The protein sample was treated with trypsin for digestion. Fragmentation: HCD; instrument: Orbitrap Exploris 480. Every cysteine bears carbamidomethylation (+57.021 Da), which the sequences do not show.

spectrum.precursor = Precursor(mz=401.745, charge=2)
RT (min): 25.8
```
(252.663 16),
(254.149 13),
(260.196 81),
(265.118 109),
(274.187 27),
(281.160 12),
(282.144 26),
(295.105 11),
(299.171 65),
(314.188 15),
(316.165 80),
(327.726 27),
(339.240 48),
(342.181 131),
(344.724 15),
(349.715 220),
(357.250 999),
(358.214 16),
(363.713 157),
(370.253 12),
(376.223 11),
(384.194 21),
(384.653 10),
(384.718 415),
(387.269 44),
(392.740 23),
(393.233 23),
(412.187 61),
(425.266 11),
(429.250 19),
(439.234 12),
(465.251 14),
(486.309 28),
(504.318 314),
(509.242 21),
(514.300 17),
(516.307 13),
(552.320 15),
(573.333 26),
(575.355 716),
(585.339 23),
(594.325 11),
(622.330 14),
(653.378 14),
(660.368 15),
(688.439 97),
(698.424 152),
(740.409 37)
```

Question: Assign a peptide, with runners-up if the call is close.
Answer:
1) NLAFPLK	0.99

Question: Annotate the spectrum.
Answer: 260.196 is y2; 357.250 is y3; 504.318 is y4; 252.663 is y4^2; 575.355 is y5; 688.439 is y6; 344.724 is y6^2; 299.171 is b3; 339.240 is y3-H2O; 486.309 is y4-H2O; 281.160 is b3-H2O; 282.144 is b3-NH3; 392.740 is precursor-H2O^2; 393.233 is precursor-NH3^2; 316.165 is internal AFP; 358.214 is internal FPL; 429.250 is internal LAFP

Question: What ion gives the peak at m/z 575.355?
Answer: What appears at m/z 575.355 is y5, namely the last 5 residues (AFPLK), charge 1+.